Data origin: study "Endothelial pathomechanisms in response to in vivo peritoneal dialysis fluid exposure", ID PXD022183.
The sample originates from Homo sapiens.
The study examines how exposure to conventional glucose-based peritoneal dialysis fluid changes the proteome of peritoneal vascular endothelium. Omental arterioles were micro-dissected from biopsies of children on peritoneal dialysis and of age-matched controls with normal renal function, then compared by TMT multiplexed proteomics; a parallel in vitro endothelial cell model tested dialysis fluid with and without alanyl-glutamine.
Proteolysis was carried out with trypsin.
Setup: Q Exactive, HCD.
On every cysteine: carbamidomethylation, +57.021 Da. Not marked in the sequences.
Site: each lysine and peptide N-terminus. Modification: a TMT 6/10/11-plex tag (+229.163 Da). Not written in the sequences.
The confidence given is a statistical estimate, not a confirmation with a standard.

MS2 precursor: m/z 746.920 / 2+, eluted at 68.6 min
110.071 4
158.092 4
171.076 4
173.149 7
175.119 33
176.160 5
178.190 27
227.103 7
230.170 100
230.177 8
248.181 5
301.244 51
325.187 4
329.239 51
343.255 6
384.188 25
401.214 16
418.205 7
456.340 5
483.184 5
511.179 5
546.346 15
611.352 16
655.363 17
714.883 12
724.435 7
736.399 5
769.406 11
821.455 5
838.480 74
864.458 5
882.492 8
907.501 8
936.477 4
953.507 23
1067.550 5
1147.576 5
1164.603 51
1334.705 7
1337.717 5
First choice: VPNN(deam)NLPIPER
Certainty: 99%
Bond coverage: 8 of 10; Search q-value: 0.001; Protein match: Adipocyte enhancer-binding protein 1 (AEBP1, Q8IUX7); Protein positions: 722-732; Organism: Homo sapiens; Order taken from the database: P7-I8, P9-E10
Peak annotations:
y1	175.119
y3	401.214
y5	611.352
y6	724.435
y7	838.480
y8	953.507
y9	1067.550
y10	1164.603
b1	329.239
b4	655.363
b5	769.406
b6	882.492
y1-17	158.092
y3-17	384.188
y7-17	821.455
y8-17	936.477
y10-17	1147.576
a1	301.244
internal PE	227.103
internal NLP	325.187
tag ion	230.170